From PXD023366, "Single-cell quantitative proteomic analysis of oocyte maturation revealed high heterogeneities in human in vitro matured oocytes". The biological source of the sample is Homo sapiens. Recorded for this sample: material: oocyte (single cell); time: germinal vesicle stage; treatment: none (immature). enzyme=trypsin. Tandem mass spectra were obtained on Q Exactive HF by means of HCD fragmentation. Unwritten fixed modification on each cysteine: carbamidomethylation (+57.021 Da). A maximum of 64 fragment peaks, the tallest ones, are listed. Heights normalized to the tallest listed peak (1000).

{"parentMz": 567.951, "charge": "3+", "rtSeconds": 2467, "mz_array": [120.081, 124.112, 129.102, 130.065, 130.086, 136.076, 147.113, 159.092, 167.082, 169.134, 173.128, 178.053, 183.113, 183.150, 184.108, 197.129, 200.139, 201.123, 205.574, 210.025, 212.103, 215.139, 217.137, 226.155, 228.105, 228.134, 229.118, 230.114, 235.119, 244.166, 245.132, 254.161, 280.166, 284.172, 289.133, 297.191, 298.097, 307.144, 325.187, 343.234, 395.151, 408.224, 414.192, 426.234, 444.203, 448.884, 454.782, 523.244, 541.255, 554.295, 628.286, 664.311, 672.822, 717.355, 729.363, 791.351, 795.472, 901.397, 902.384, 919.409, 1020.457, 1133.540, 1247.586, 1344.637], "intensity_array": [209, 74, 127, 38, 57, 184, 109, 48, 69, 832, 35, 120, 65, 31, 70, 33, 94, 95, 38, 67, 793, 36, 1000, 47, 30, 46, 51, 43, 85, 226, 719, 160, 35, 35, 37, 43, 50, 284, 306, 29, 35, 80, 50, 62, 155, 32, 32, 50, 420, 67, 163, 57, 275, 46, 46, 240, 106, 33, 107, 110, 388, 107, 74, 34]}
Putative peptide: LMIPNITQYSPHCK
Confidence in the match: 90%
PTMs: only the fixed ones
Monoisotopic mass: 1700.8378 Da
Share of listed intensity explained: 71%
Protein match: L-lactate dehydrogenase A-like 6A (LDHAL6A, Q6ZMR3)
Position in protein: 119-132
Fragment matches:
147.11 y1 +K
307.14 y2 +C
444.20 y3 +H
541.26 y4 +P
628.29 y5 +S
791.35 y6 +Y
919.41 y7 +Q
1020.46 y8 +T
1133.54 y9 +I
1247.59 y10 +N
1344.64 y11 +P
672.82 y11²⁺
448.88 y11³⁺
729.36 y12²⁺ +I
245.13 b2 +LM
129.10 y1-H2O
130.09 y1-NH3
289.13 y2-H2O
523.24 y4-H2O
901.40 y7-H2O
902.38 y7-NH3
664.31 y11-NH3²⁺
217.14 a2
184.11 int. PN-CO
197.13 int. IT-H2O
200.14 int. NI-CO
212.10 int. PN
215.14 int. IT
228.13 int. NI
230.11 int. TQ
235.12 int. PH
298.10 int. HC
325.19 int. IPN
395.15 int. PHC
426.23 int. PNIT
554.30 int. PNITQ
717.36 int. PNITQY
136.08 imm Y